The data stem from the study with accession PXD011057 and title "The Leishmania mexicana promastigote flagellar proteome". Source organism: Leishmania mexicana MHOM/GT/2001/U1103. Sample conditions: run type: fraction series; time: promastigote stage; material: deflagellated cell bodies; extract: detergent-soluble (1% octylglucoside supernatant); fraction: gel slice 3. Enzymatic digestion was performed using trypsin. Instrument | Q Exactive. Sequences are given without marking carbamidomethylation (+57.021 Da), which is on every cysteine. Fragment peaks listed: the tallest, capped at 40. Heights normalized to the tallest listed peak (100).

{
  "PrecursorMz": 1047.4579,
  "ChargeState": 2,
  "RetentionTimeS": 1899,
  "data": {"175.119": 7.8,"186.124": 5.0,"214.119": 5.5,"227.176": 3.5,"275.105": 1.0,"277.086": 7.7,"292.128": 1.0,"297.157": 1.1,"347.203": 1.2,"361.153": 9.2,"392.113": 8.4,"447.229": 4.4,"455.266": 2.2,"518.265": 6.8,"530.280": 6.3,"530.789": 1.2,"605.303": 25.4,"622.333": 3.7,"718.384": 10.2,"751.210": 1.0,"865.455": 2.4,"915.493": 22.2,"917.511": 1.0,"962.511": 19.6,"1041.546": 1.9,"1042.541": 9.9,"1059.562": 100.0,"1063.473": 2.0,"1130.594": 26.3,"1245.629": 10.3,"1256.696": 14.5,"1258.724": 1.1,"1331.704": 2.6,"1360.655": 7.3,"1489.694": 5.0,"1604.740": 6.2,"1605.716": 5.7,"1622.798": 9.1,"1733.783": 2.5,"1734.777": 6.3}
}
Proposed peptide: NVM[+15.9949]EDEDDAPPFLSASNAR (99%)
Modifications: oxidation on M3 | Calculated monoisotopic mass: 2092.9008 Da | Share of listed intensity explained: 79% | Measured neutral mass: 2092.901 Da
Labelled peaks: y1 at 175.12; a2 at 186.12; b2 at 214.12; int M[+15.9949]E at 277.09; b3-CH4SO at 297.16; b3 at 361.15; int M[+15.9949]ED at 392.11; y4 at 447.23; int PPFL at 455.27; y5 at 518.27; y10²⁺ at 530.28; y6 at 605.30; y7 at 718.38; y8 at 865.46; y9 at 962.51; y10-H2O at 1041.55; y10-NH3 at 1042.54; y10 at 1059.56; y11 at 1130.59; y12 at 1245.63; y13 at 1360.66; y14 at 1489.69; y15 at 1604.74; y16 at 1733.78